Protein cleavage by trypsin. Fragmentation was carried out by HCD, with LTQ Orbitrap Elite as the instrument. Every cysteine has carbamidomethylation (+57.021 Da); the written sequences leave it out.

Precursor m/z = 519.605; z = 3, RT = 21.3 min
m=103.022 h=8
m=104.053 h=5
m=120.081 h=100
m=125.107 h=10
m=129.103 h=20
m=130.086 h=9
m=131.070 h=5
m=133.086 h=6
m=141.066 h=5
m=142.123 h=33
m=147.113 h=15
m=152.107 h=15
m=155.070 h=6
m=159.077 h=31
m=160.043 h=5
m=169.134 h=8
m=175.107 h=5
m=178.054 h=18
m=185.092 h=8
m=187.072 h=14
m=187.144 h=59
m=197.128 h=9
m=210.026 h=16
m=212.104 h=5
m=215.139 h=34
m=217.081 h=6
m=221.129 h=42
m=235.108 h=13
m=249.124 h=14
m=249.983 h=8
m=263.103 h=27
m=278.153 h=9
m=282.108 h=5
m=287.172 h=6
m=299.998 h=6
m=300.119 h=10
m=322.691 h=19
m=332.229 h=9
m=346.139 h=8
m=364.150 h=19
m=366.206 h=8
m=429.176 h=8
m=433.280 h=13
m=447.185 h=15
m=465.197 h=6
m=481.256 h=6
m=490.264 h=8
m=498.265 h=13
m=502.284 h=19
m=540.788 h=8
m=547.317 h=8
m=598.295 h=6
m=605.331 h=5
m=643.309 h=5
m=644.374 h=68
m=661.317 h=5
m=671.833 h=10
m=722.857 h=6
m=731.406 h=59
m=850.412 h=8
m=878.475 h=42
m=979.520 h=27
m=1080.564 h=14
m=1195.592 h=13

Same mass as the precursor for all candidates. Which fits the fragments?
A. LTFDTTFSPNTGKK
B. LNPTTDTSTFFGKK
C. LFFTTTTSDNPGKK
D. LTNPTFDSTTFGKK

Candidate A. The b and y ions that match come to 17 for A, 2 for B, 2 for C and 4 for D.

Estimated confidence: 0.99
Interpreted peaks:
120.081 → Imm-F
644.374 → y6+
731.406 → y7+
187.144 → a2+
878.475 → y8+
221.129 → internal-TF-CO
215.139 → b2+
159.077 → internal-TG
263.103 → internal-FD
979.520 → y9+
129.103 → y1-H2O+
322.691 → y6++
364.150 → internal-TFD
147.113 → y1+
249.124 → internal-TF
1080.564 → y10+
433.280 → y4+
1195.592 → y11+
498.265 → internal-PNTGK
235.108 → internal-FS
671.833 → y12++
332.229 → y3+
130.086 → y1-NH3+
197.128 → b2-H2O+
185.092 → internal-SP
346.139 → internal-TFD-H2O
366.206 → y7++
490.264 → y9++
540.788 → y10++
547.317 → y5+
598.295 → y11++
217.081 → internal-DT
465.197 → internal-TFDT
481.256 → y9-H2O++
287.172 → internal-TGK
212.104 → internal-PN
661.317 → b6-H2O+
141.066 → internal-TG-H2O